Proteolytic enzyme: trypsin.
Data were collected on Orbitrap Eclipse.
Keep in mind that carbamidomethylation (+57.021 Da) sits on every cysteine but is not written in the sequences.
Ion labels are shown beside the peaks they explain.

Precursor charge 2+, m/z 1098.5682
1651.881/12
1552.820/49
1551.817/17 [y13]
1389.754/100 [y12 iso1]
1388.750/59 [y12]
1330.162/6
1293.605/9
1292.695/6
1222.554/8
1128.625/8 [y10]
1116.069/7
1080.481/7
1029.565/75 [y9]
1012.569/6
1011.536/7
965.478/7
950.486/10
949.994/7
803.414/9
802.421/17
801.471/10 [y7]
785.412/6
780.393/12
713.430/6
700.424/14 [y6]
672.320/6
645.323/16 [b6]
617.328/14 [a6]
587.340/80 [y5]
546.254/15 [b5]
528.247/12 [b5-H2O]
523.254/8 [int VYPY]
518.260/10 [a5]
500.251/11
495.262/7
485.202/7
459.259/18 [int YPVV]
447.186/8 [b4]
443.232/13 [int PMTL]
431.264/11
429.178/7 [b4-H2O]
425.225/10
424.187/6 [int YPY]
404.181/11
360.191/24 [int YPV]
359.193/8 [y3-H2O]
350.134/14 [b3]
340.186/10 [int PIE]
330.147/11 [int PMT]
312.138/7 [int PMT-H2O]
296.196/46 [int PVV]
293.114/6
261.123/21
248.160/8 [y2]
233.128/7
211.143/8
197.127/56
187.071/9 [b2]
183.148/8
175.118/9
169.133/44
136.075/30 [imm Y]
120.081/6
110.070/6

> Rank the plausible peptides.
{"EGYPVVYPYVPMTLPIETK": 0.99}

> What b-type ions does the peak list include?
b2, b3, b4, b5 and b6.

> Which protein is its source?
Uncharacterized protein (TGME49_226570, A0A125YGY9), residues 114 to 132.